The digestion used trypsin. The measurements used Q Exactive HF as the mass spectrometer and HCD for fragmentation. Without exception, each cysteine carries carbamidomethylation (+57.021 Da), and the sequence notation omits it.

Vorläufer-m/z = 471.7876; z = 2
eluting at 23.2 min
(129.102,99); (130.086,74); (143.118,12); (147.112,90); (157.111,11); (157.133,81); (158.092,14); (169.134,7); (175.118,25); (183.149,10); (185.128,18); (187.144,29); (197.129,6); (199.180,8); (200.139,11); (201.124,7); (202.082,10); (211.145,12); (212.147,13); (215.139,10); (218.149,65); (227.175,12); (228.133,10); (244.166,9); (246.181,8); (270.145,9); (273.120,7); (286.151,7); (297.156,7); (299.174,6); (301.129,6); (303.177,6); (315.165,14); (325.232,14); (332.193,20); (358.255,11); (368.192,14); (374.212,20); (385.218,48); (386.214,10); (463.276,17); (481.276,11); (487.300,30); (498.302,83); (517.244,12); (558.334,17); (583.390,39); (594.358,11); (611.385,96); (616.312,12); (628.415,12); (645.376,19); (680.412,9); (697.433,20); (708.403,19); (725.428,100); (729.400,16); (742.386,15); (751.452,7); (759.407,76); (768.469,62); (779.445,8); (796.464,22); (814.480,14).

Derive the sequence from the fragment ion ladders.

Precursor m/z 471.7876 at 2+ works out to 941.561 Da neutral mass.

Reading from the C-terminal end, the y series starts at water plus a proton (19.018):
y1 147.112: +128.094 = K
y2 218.149: +71.037 = A
y3 332.193: +114.044 = N
Spacing between the final y ion and MH+: 610.37 = a gap that this step does not resolve

The b ladder begins at 1.007 (a proton) and is read from the N-terminus:
b ion 385.218: +384.211 = a gap that this step does not resolve
b ion 498.302: +113.084 = L/I
b ion 611.385: +113.083 = L/I
b ion 725.428: +114.043 = N
b ion 796.464: +71.036 = A
Delta mass, final b ion to full peptide (MH+ minus water): 128.09 = K

Reading, N- to C-terminus: (384.211 Da)LLNAK (unresolved stretches are given as masses). L is written for L/I.

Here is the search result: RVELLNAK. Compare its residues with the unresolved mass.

- RVE: calculated 384.212, observed 384.211
Its calculated mass is 941.566 Da, and the precursor gives 941.561.

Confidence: 0.99
What each peak is:
ion	m/z
y1	147.112
y2	218.149
y3	332.193
b3	385.218
b4	498.302
b5	611.385
b6	725.428
b7	796.464
y1-18	129.102
y1-17	130.086
y2-18	200.139
y2-17	201.124
y3-17	315.165
b3-17	368.192
b4-17	481.276
b5-17	594.358
b6-17	708.403
b7-17	779.445
a5	583.390
a6	697.433
a7	768.469
prec-17(2+)	463.276
int(LL-28)	199.180
int(LL)	227.175
int(LN)	228.133